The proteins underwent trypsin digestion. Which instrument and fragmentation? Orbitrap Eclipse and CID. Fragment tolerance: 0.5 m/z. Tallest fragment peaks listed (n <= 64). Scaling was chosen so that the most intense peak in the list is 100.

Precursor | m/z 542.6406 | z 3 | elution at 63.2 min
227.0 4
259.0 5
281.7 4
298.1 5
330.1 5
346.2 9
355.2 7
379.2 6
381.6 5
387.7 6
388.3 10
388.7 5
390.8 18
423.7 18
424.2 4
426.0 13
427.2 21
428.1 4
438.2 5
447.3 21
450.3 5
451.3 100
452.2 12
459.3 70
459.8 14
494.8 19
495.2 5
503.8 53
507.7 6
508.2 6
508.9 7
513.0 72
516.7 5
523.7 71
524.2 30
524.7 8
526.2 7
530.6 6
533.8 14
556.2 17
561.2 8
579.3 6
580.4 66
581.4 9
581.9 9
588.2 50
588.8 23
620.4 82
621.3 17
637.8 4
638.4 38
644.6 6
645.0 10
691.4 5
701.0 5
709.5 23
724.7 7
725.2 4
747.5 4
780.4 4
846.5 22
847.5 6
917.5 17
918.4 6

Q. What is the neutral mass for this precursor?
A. The m/z less the proton mass (1.00728), all multiplied by 3, is 1624.900 Da.

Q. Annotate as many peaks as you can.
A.
mz,ion
451.3,y1
620.4,b3
523.7,b7^2
459.3,b6^2
580.4,y2
503.8,y6^2
588.2,b8^2
709.5,y3
846.5,b5
494.8,y6-H2O^2
390.8,y4^2
423.7,b5^2
917.5,b6
621.3,b3 M+1
452.2,y1 M+1
581.4,y2 M+1
355.2,y3^2
918.4,b6 M+1
579.3,b8-H2O^2
847.5,b5 M+1
691.4,y3-H2O
780.4,y4

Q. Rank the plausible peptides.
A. [TMTpro]-MLAPEAEEK[TMTpro], 0.99